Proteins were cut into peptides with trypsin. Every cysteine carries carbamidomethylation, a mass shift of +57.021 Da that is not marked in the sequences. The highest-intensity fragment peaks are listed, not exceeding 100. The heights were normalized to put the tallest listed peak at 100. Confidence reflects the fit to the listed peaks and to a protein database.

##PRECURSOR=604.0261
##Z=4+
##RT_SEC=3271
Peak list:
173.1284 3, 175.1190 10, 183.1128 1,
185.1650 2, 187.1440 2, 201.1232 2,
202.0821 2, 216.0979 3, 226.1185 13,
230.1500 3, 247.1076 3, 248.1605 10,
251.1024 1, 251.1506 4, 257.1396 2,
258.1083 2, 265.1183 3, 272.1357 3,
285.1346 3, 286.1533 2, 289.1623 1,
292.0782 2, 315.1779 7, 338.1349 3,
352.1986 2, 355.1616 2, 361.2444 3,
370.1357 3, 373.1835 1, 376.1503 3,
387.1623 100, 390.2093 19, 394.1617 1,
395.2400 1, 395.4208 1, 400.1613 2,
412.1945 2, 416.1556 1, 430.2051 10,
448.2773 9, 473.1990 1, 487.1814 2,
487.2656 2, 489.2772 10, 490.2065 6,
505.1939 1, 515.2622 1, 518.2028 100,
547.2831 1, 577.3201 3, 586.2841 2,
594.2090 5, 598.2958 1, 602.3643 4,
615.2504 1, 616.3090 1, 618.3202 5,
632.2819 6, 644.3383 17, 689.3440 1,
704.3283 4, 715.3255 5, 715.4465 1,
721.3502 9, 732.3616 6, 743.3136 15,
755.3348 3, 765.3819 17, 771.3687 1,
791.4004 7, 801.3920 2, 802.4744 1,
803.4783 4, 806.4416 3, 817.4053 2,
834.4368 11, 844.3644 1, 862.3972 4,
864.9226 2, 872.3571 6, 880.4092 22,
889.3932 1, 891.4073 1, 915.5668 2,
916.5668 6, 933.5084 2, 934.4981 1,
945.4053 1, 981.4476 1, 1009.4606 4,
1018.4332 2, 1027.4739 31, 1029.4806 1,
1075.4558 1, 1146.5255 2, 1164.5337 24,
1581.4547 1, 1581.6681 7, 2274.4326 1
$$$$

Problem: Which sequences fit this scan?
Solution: RDDMPQEYTLHFN[Deamidated]GMESLTK
Reliability: high, 99%

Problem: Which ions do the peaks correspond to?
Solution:
* 173.1284 = int SL-CO
* 183.1128 = int SL-H2O
* 201.1232 = int SL
* 226.1185 = int PQ
* 230.1500 = y2-H2O
* 247.1076 = int YT-H2O
* 248.1605 = y2
* 251.1506 = int LH
* 257.1396 = int HF-CO
* 258.1083 = int QE
* 265.1183 = int YT
* 272.1357 = b2
* 285.1346 = int HF
* 289.1623 = y5++
* 352.1986 = int TLH
* 355.1616 = int PQE
* 361.2444 = y3
* 370.1357 = b3-NH3
* 376.1503 = int EYT-H2O
* 387.1623 = b3
* 394.1617 = int EYT
* 400.1613 = int HFN[Deamidated]
* 448.2773 = y4
* 490.2065 = a4
* 515.2622 = int YTLH
* 518.2028 = b4
* 577.3201 = y5
* 615.2504 = b5
* 732.3616 = int PQEYTL
* 743.3136 = b6
* 765.3819 = y7
* 771.3687 = y13++
* 844.3644 = b14-H2O++
* 862.3972 = y8-H2O
* 872.3571 = b7
* 880.4092 = y8
* 891.4073 = y15-NH3++
* 1009.4606 = y9-H2O
* 1027.4739 = y9
* 1146.5255 = y10-H2O
* 1164.5337 = y10

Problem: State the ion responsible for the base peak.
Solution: The ion b3 accounts for m/z 387.1623: the first 3 residues (RDD), charge 1+.

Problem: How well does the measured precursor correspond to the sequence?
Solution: The expected m/z is 604.0254, making the error +1.1 ppm.